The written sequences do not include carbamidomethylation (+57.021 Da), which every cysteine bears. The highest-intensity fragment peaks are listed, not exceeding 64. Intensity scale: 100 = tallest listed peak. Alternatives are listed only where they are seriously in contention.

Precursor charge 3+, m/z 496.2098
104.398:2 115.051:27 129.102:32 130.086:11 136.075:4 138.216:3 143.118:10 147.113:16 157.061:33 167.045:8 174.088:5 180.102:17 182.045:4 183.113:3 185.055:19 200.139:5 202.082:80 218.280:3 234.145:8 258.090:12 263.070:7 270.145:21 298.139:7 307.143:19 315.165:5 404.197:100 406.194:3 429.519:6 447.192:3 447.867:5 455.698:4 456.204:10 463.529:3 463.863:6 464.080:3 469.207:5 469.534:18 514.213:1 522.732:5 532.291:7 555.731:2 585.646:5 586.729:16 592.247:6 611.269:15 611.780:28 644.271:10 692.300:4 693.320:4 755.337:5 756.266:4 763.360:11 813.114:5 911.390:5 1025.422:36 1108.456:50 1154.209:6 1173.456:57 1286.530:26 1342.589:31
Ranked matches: {"SNIM[+15.9949]DM[+15.9949]CAKPCK": "very high"}
PTMs: oxidation on M4 and oxidation on M6 | Monoisotopic mass: 1485.6084 Da | Intensity explained: 49% | Bonds covered: 9 of 11 | Order not shown by the fragments: S1-N2, C7-A8
Peaks accounted for:
129.10  y1-H2O
130.09  y1-NH3
147.11  y1
174.09  a2
185.06  b2-NH3
202.08  b2
298.14  b3-NH3
307.14  y2
315.17  b3
404.20  y3
447.19  y7-NH3 2+
455.70  y7 2+
532.29  y4
586.73  y9 2+
763.36  y6
1025.42  y8
1108.46  y9-CH4SO

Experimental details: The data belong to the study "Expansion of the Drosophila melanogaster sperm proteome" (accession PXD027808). This one is from Drosophila melanogaster. The sample: strain: w1118; material: sperm from seminal vesicles; time: 7 days old; medium: cornmeal medium. Digestion protease: trypsin. Measured on Q Exactive.